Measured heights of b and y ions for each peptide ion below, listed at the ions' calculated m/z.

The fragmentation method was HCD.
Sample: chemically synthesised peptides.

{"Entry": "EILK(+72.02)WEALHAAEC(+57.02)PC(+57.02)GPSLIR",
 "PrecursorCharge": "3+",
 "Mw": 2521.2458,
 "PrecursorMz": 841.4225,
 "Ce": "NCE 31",
 "mass_to_charge": [175.119, 243.134, 288.203, 356.218, 401.287, 488.319, 528.292, 556.334, 585.372, 630.297, 642.393, 942.493, 969.448, 1059.507, 1140.567, 1174.574, 1192.636, 1334.710, 1463.753],
 "relInt": [47, 100, 29, 14, 5, 7, 4, 13, 19, 5, 36, 1, 1, 8, 1, 1, 2, 1, 1],
 "annotation": ["y1+", "b2+", "y2+", "b3+", "y3+", "y4+", "b8++", "b4+", "y5+", "y11++", "y6+", "b7+", "b16++", "y9+", "y19++", "b20++", "b9+", "b11+", "b12+"]}

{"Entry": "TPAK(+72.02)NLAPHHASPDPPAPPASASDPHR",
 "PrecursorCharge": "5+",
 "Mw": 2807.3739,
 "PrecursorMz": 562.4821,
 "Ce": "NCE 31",
 "mass_to_charge": [175.119, 199.108, 205.119, 262.632, 270.145, 306.148, 312.178, 313.154, 345.505, 384.716, 385.183, 409.231, 433.226, 433.886, 469.228, 470.261, 501.772, 503.920, 517.754, 524.258, 536.271, 553.273, 568.622, 570.301, 592.301, 605.820, 611.290, 649.336, 650.326, 682.327, 697.388, 704.672, 733.371, 755.376, 756.365, 762.382, 768.425, 769.359, 780.381, 803.902, 840.396, 852.429, 887.947, 937.449, 1002.537, 1297.665, 1509.745],
 "relInt": [27, 3, 33, 3, 8, 2, 6, 2, 16, 4, 1, 60, 7, 11, 22, 9, 1, 12, 100, 8, 19, 13, 1, 3, 2, 13, 9, 21, 18, 14, 7, 4, 6, 92, 26, 2, 7, 10, 1, 29, 5, 2, 2, 27, 2, 1, 4],
 "annotation": ["y1+", "b2+", "y3++", "y4++", "b3+", "y5++", "y2+", "y9+++", "y10+++", "b7++", "y7++", "y3+", "b12+++", "y13+++", "y9++", "b4+", "b9++", "b14+++", "y10++", "y4+", "b15+++", "y11++", "b16+++", "b10++", "b17+++", "b11++", "y5+", "b12++", "y13++", "y6+", "b6+", "y21+++", "b22+++", "b14++", "y15++", "b23+++", "b7+", "y7+", "y23+++", "b15++", "y8+", "b16++", "b17++", "y9+", "b9+", "b12+", "b14+"]}

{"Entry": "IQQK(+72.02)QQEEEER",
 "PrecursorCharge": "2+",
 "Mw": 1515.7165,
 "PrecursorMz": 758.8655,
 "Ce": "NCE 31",
 "mass_to_charge": [175.119, 242.150, 304.162, 370.208, 410.178, 433.204, 474.207, 542.767, 562.247, 570.325, 574.265, 638.294, 691.289, 698.383, 702.323, 819.348, 947.406, 955.484, 1147.523, 1275.581, 1342.612, 1403.640],
 "relInt": [100, 92, 23, 32, 1, 29, 7, 1, 42, 25, 6, 7, 31, 13, 7, 45, 70, 1, 70, 73, 1, 6],
 "annotation": ["y1+", "b2+", "y2+", "b3+", "y6++", "y3+", "y7++", "b8++", "y4+", "b4+", "y8++", "y9++", "y5+", "b5+", "y10++", "y6+", "y7+", "b7+", "y8+", "y9+", "b10+", "y10+"]}

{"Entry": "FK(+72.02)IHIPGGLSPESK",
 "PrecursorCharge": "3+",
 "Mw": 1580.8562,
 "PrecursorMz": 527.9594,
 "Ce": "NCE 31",
 "mass_to_charge": [147.113, 230.624, 234.145, 274.140, 299.671, 348.192, 356.213, 363.187, 433.250, 436.230, 460.240, 461.276, 461.761, 492.772, 518.303, 547.272, 598.335, 617.843, 660.356, 711.419, 717.378, 717.901, 774.399, 865.493, 871.452, 922.515, 984.536],
 "relInt": [28, 3, 40, 2, 6, 22, 1, 6, 2, 79, 37, 27, 2, 1, 4, 29, 100, 2, 9, 23, 11, 1, 39, 2, 68, 4, 1],
 "annotation": ["y1+", "y4++", "y2+", "y5++", "b4++", "b2+", "b5++", "y3+", "b7++", "y9++", "y4+", "b3+", "b8++", "y10++", "b9++", "y5+", "b4+", "y12++", "y6+", "b5+", "y7+", "y13++", "y8+", "b7+", "y9+", "b8+", "y10+"]}

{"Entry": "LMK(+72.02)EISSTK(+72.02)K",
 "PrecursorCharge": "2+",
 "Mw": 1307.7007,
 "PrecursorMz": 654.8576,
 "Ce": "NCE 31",
 "mass_to_charge": [147.113, 245.132, 311.674, 347.229, 445.248, 448.277, 532.795, 535.309, 574.291, 581.805, 598.316, 622.341, 735.425, 861.439, 864.467, 1064.583, 1162.602, 1195.624],
 "relInt": [48, 25, 3, 26, 53, 22, 28, 29, 25, 2, 26, 81, 75, 4, 100, 71, 2, 17],
 "annotation": ["y1+", "b2+", "y5++", "y2+", "b3+", "y3+", "y8++", "y4+", "b4+", "b9++", "y9++", "y5+", "y6+", "b7+", "y7+", "y8+", "b9+", "y9+"]}

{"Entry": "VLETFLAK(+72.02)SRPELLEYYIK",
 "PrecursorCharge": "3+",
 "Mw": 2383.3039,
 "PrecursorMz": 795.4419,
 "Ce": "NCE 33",
 "mass_to_charge": [147.113, 213.160, 260.197, 342.202, 423.260, 443.250, 586.324, 590.318, 662.369, 703.403, 705.885, 715.366, 805.943, 828.450, 841.462, 898.004, 941.534, 971.538, 1022.062, 1086.583, 1143.125, 1167.630, 1323.731],
 "relInt": [50, 100, 46, 21, 24, 9, 26, 4, 5, 4, 14, 12, 19, 6, 71, 69, 7, 52, 70, 95, 16, 23, 5],
 "annotation": ["y1+", "b2+", "y2+", "b3+", "y3+", "b4+", "y4+", "b5+", "y10++", "b6+", "y11++", "y5+", "y12++", "y6+", "y13++", "y14++", "y7+", "y15++", "y16++", "y17++", "y18++", "y9+", "y10+"]}

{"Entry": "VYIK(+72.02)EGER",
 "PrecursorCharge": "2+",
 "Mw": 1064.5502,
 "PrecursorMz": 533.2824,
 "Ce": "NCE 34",
 "mass_to_charge": [175.119, 263.139, 304.162, 345.674, 361.183, 376.223, 402.217, 483.748, 490.226, 576.339, 690.342, 803.426, 966.489],
 "relInt": [19, 31, 1, 3, 16, 1, 12, 5, 30, 1, 77, 100, 29],
 "annotation": ["y1+", "b2+", "y2+", "y5++", "y3+", "b3+", "y6++", "y7++", "y4+", "b4+", "y5+", "y6+", "y7+"]}

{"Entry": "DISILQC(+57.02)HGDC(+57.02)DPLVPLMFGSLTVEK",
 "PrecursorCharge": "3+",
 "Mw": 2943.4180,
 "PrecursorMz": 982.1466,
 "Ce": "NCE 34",
 "mass_to_charge": [147.113, 229.118, 276.155, 316.150, 375.224, 733.409, 880.477, 1011.518, 1221.655, 1414.573],
 "relInt": [22, 21, 14, 24, 11, 20, 36, 52, 100, 32],
 "annotation": ["y1+", "b2+", "y2+", "b3+", "y3+", "y7+", "y8+", "y9+", "y11+", "b12+"]}

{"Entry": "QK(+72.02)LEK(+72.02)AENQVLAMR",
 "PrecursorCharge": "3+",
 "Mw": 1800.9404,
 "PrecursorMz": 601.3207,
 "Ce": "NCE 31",
 "mass_to_charge": [175.119, 245.644, 295.178, 306.159, 329.182, 377.197, 386.216, 416.229, 421.735, 442.266, 490.281, 543.277, 571.309, 589.349, 607.307, 656.841, 713.383, 717.408, 771.425, 814.422, 831.451, 842.462, 960.493, 971.504, 1085.547],
 "relInt": [14, 1, 1, 3, 3, 7, 5, 8, 1, 2, 19, 1, 5, 12, 4, 1, 1, 1, 2, 2, 100, 2, 4, 4, 1],
 "annotation": ["y1+", "y4++", "y5++", "y2+", "b2+", "y3+", "b5++", "y7++", "b6++", "b3+", "y4+", "b8++", "b4+", "y5+", "b9++", "b10++", "b11++", "y6+", "b5+", "b13++", "y7+", "b6+", "y8+", "b7+", "b8+"]}

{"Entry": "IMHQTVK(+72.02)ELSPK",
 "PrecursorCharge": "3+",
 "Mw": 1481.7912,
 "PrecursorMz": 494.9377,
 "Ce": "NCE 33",
 "mass_to_charge": [147.113, 244.166, 331.198, 382.191, 387.224, 444.282, 510.249, 573.324, 611.297, 619.841, 710.365, 773.440, 872.509, 910.482, 973.556, 1039.524, 1101.615],
 "relInt": [23, 100, 50, 22, 10, 24, 13, 50, 39, 15, 24, 78, 6, 5, 8, 5, 10],
 "annotation": ["y1+", "y2+", "y3+", "b3+", "y6++", "y4+", "b4+", "y5+", "b5+", "y10++", "b6+", "y6+", "y7+", "b7+", "y8+", "b8+", "y9+"]}

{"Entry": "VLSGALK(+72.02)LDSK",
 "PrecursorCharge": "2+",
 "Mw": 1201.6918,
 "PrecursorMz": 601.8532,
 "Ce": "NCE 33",
 "mass_to_charge": [147.113, 213.160, 234.145, 300.192, 349.172, 357.213, 388.232, 423.750, 428.250, 462.256, 495.777, 662.372, 775.456, 846.493, 903.515, 990.547, 1056.594, 1103.631],
 "relInt": [9, 26, 16, 3, 9, 1, 2, 1, 2, 17, 1, 22, 18, 8, 21, 100, 1, 9],
 "annotation": ["y1+", "b2+", "y2+", "b3+", "y3+", "b4+", "y6++", "y7++", "b5+", "y4+", "y9++", "y5+", "y6+", "y7+", "y8+", "y9+", "b10+", "y10+"]}

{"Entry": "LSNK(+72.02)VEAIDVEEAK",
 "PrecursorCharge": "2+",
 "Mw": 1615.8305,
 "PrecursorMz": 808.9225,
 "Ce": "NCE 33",
 "mass_to_charge": [147.113, 201.123, 218.150, 315.166, 347.193, 476.235, 515.282, 575.304, 614.351, 690.330, 743.393, 803.415, 814.430, 874.452, 1003.494, 1102.563, 1302.679, 1399.695, 1416.722, 1503.754],
 "relInt": [10, 9, 12, 35, 12, 18, 34, 22, 5, 26, 5, 18, 2, 33, 100, 62, 11, 2, 6, 2],
 "annotation": ["y1+", "b2+", "y2+", "b3+", "y3+", "y4+", "b4+", "y5+", "b5+", "y6+", "b6+", "y7+", "b7+", "y8+", "y9+", "y10+", "y11+", "b12+", "y12+", "y13+"]}

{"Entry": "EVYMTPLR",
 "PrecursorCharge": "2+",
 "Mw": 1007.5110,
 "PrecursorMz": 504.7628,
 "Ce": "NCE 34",
 "mass_to_charge": [175.119, 229.118, 243.655, 288.203, 385.256, 392.182, 486.303, 617.344, 780.407, 879.476],
 "relInt": [56, 20, 1, 8, 57, 4, 81, 69, 100, 3],
 "annotation": ["y1+", "b2+", "y4++", "y2+", "y3+", "b3+", "y4+", "y5+", "y6+", "y7+"]}

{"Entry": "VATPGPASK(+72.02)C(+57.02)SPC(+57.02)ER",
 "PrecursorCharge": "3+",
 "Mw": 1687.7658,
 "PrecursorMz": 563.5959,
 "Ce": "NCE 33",
 "mass_to_charge": [171.113, 175.119, 272.160, 304.162, 681.357, 881.473],
 "relInt": [14, 57, 29, 6, 100, 33],
 "annotation": ["b2+", "y1+", "b3+", "y2+", "b8+", "b9+"]}